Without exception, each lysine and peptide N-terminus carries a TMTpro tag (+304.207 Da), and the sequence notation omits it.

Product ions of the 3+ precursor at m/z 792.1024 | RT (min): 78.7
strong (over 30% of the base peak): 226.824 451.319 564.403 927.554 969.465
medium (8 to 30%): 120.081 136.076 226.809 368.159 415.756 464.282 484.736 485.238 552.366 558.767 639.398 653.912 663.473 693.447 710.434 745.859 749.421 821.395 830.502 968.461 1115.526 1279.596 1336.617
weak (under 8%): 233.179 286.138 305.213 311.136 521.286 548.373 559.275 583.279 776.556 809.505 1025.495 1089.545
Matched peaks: 451.319 -> y1 +K | 564.403 -> y2 +I | 663.473 -> y3 +V | 776.556 -> y4 +L | 749.421 -> b4 | 1025.495 -> b6 +M(+15.99)E | 305.213 -> cleaved tag
Sequence: VVDMM(+15.99)ETGSNDVLVIK 0.45; else VVDMM(+15.99)ETGSNDVIVIK 0.45
The sequence fits with Ile and with Leu.

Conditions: Digestion enzyme: trypsin. Acquisition was done on Orbitrap Fusion Lumos.